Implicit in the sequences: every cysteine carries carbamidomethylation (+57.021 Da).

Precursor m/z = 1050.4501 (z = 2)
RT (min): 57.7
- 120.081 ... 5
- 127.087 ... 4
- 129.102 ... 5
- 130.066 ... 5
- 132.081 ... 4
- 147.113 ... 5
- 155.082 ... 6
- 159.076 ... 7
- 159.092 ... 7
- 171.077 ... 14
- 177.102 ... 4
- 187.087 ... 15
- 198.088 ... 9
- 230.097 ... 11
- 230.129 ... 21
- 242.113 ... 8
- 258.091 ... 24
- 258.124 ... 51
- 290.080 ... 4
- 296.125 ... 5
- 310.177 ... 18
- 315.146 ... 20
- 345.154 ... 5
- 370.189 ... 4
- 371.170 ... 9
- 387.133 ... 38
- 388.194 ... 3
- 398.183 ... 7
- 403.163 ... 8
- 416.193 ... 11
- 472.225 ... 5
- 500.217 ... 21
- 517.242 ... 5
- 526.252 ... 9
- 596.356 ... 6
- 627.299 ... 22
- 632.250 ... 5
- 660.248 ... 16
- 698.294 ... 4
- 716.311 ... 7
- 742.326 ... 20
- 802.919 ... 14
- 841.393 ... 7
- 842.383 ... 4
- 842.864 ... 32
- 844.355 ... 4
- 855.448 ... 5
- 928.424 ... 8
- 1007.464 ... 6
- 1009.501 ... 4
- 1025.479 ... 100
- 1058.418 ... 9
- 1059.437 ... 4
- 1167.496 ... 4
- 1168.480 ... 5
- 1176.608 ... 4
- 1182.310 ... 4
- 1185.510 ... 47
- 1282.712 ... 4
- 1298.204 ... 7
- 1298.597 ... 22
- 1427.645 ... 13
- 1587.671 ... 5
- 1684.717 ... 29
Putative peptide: AWGTPCELCPSVN[Deamidated]TSEYK (confidence 99%)
Mods: deamidation on N13; Molecular formula: C90H134N22O32S2; Monoisotopic mass: 2098.8976 Da; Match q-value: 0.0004; Protein: Fibrillin-1 (Fbn1, Q61554); Observed mass: 2098.886 Da; Order taken from the database: A1-W2, S15-E16
Assigned peaks: 1025.479 -> y9, 258.124 -> b2, 1185.510 -> y10, 387.133 -> int. PCE, 842.864 -> y14^2, 1684.717 -> y14, 258.091 -> int. PC, 627.299 -> y5, 1298.597 -> y11, 500.217 -> int. PCEL, 230.129 -> a2, 315.146 -> b3, 742.326 -> y6, 310.177 -> y2, 660.248 -> int. PCELC, 1427.645 -> y12, 416.193 -> b4, 230.097 -> int. PC-CO, 526.252 -> y4, 403.163 -> int. CEL, 928.424 -> y8, 398.183 -> b4-H2O, 841.393 -> y7, 159.092 -> imm(W), 159.076 -> int. GT, 1007.464 -> y9-H2O, 1587.671 -> y13, 147.113 -> y1, 129.102 -> y1-H2O, 1168.480 -> y10-NH3, 345.154 -> int. WGT, 1167.496 -> y10-H2O, 290.080 -> int. CE

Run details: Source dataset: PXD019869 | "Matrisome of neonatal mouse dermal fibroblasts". Origin (species): Mus musculus. The sample: material: extracellular matrix deposited by neonatal dermal fibroblasts; genotype: wild type; extract: decellularized matrix, urea solubilized, deglycosylated, Lys-C/trypsin digest. Digestion was done with trypsin. Spectrometer: LTQ Orbitrap Velos.